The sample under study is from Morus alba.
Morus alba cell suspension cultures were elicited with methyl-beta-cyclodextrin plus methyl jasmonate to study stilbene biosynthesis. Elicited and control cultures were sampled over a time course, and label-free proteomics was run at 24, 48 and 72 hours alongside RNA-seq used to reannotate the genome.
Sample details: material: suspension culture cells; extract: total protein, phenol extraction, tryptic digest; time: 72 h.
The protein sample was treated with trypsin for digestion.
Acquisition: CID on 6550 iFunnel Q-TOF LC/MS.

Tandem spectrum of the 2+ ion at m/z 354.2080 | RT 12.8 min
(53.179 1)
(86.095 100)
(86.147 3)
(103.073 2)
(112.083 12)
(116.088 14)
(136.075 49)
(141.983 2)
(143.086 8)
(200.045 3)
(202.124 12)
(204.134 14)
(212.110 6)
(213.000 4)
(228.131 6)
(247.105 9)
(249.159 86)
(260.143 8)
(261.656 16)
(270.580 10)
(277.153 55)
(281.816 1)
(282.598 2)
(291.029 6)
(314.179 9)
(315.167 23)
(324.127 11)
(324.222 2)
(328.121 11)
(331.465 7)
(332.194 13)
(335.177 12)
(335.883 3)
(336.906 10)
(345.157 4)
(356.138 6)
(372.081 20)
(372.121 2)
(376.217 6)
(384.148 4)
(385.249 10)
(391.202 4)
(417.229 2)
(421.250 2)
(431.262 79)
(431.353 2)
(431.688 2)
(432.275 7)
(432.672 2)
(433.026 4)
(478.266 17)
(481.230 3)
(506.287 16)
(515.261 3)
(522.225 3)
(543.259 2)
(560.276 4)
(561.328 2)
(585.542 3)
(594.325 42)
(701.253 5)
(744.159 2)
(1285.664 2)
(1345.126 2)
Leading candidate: IYVAGGK
Confidence: 85%
Molecular formula: C33H54N8O9 | Monoisotopic mass: 706.4014 Da | Intensity explained: 59% | Cleavages seen: 4 of 6 | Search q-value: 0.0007 | Measured neutral mass: 706.401 Da
What each peak is: 86.095 immonium L/I, 136.075 immonium Y, 204.134 y2, 249.159 a2, 277.153 b2, 315.167 y4-NH3, 332.194 y4, 376.217 b3, 431.262 y5, 594.325 y6